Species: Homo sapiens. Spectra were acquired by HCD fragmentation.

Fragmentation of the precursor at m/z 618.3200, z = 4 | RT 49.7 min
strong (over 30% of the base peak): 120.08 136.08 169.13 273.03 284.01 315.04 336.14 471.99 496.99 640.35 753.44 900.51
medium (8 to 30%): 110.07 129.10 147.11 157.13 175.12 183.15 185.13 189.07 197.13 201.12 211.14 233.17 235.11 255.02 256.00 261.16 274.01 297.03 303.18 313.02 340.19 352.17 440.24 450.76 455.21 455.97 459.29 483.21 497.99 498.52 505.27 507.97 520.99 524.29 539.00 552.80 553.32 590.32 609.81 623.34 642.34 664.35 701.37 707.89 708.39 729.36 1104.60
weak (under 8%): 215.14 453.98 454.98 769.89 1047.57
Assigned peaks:
- y1 +R, 175.12
- y2 +Q, 303.18
- y3 +H, 440.24
- y4 +L, 553.32
- y5 +S, 640.35
- y6 +L, 753.44
- y7 +F, 900.51
- y7 2+, 450.76
- y8 +F, 1047.57
- y8 2+, 524.29
- y9 +G, 1104.60
- y9 2+, 552.80
- b11-NH3 2+, 609.81
- internal-MGF, 336.14
- internal-GFF, 352.17
- internal-MGFF, 483.21
- imm(H), 110.07
- imm(F), 120.08
Candidates:
#1 [+43.0058]-DKANPKEVGPRMGFFLSLHQR 90%
PTMs: carbamylation on the N-terminus
Explained intensity: 38%
Protein: Protein AAR2 homolog (AAR2, Q9Y312)
Position in protein: 64-84
Measured neutral mass: 2469.251 Da